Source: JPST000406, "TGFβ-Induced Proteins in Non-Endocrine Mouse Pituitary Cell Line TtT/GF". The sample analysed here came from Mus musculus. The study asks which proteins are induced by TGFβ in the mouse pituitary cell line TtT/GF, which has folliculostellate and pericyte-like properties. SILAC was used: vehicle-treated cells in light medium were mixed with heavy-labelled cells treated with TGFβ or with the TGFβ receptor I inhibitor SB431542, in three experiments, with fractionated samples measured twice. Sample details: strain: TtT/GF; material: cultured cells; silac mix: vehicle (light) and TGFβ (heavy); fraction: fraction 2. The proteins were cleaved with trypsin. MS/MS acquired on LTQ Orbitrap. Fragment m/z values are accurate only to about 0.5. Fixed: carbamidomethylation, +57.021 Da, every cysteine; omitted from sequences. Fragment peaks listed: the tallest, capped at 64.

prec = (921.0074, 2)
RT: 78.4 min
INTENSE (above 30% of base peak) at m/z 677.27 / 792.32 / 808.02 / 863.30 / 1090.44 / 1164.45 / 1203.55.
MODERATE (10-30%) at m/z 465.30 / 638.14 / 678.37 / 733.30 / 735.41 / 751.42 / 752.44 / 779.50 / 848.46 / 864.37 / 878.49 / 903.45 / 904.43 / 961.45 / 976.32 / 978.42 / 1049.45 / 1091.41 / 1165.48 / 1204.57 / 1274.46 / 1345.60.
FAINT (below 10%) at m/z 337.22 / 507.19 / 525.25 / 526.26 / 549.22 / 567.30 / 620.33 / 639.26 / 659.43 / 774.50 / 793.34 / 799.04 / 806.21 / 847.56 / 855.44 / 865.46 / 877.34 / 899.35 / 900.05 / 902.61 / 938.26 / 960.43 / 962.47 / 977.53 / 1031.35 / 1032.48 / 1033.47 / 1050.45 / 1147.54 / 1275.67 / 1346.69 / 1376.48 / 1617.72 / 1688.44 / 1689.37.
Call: LLGPDAAINLADPDGALAK[Label:13C(6)]
Est. probability: 99%
Calculated monoisotopic mass: 1840.0038 Da; Intensity explained: 77%; Cleavages seen: 13 of 18; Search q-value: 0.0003; Species: Mus musculus; Neutral mass: 1840.000 Da
Marked peaks: 337.22: y3 | 465.30: y5 | 677.27: y7 | 792.32: y8 | 863.30: y9 | 976.32: y10 | 1090.44: y11 | 1203.55: y12 | 1274.46: y13 | 1345.60: y14 | 779.50: y16^2+ | 808.02: y17^2+ | 567.30: b6 | 638.14: b7 | 751.42: b8 | 978.42: b10 | 1049.45: b11 | 1164.45: b12 | 1376.48: b14 | 1617.72: b17 | 855.44: y18-H2O^2+ | 549.22: b6-H2O | 620.33: b7-H2O | 733.30: b8-H2O | 960.43: b10-H2O | 961.45: b10-NH3 | 1031.35: b11-H2O | 1032.48: b11-NH3 | 1147.54: b12-NH3 | 639.26: b7 M+1 | 678.37: y7 M+1 | 793.34: y8 M+1 | 962.47: b10-NH3 M+1 | 1033.47: b11-NH3 M+1 | 1050.45: b11 M+1 | 1091.41: y11 M+1 | 1165.48: b12 M+1 | 1204.57: y12 M+1 | 1346.69: y14 M+1